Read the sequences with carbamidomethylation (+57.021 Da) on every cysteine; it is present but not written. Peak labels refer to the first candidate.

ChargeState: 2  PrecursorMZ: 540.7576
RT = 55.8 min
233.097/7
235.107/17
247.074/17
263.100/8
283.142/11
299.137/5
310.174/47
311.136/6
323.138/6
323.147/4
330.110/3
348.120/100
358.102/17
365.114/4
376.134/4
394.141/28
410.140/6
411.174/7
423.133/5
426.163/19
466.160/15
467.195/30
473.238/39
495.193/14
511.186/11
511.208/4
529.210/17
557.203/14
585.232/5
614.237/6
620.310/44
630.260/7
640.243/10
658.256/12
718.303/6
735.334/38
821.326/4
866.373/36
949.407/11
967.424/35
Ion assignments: {"y2": 310.174, "internal TMD-H2O": 330.110, "internal TMD": 348.120, "internal MDF": 394.141, "internal DFY": 426.163, "y3": 473.238, "internal TMDF": 495.193, "internal MDFY": 557.203, "y4": 620.310, "y5-NH3": 718.303, "y5": 735.334, "y6": 866.373, "y7-H2O": 949.407, "y7": 967.424}
Assignment: LTMDFYYK
Match probability: 0.50
Close rivals: ITMDFYYK, 0.50
Neutral mass: 1079.501 Da

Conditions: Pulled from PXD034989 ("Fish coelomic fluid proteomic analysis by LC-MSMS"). Digestion was done with trypsin. Data acquired on timsTOF Pro.